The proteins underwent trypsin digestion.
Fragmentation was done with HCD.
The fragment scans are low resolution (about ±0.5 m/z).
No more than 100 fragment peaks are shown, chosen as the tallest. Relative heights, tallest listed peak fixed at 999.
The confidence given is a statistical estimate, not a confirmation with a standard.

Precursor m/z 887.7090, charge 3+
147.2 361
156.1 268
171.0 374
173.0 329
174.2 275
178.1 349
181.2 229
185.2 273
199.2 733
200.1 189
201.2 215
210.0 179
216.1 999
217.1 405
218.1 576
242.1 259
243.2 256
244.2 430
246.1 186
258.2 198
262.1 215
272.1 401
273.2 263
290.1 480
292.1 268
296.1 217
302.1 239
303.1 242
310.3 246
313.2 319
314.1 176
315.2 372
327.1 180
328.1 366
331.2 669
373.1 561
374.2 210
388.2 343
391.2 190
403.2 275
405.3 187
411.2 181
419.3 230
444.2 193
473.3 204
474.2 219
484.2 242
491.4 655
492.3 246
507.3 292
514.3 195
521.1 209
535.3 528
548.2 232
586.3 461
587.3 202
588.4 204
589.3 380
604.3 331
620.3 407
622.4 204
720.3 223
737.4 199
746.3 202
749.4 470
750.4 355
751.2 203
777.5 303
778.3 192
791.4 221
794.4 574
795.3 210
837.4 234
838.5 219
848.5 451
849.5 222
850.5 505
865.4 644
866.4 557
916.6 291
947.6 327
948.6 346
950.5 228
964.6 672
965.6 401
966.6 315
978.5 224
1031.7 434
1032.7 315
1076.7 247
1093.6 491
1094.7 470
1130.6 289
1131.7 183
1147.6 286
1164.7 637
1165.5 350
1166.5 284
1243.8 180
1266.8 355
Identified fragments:
m/z 147.2: y1 +K
m/z 218.1: y2 +A
m/z 491.4: y4 +C[Carbamidomethyl]I
m/z 620.3: y5 +E
m/z 749.4: y6 +E
m/z 850.5: y7 +T
m/z 964.6: y8 +N
m/z 1093.6: y9 +E
m/z 1164.7: y10 +A
m/z 244.2: b1 +[Carbamidomethyl]-W
m/z 388.2: b3 +SG
m/z 535.3: b4 +F
m/z 622.4: b5 +S
m/z 737.4: b6 +D
m/z 794.4: b7 +G
m/z 865.4: b8 +A
m/z 978.5: b9 +I
m/z 201.2: y2-NH3
m/z 473.3: y4-H2O
m/z 1147.6: y10-NH3
m/z 216.1: a1
m/z 303.1: a2
m/z 507.3: a4
m/z 837.4: a8
m/z 950.5: a9
m/z 331.2: y3 or b2
m/z 492.3: y4 13C
m/z 795.3: b7 13C
m/z 965.6: y8 13C
m/z 1165.5: y10 13C
What it could be:
1. [Carbamidomethyl]-WSGFSDGAIEC[Carbamidomethyl]ETAENTEEC[Carbamidomethyl]IAK, probable, 90%
Modifications: carbamidomethylation on the N-terminus, carbamidomethylation on C11 and carbamidomethylation on C20
Molecular formula: C110H165N29O44S2
Intensity explained: 38%
Bond coverage: 17 of 22
Residues whose order the peaks leave open: S2-G3, E10-T13, C20-I21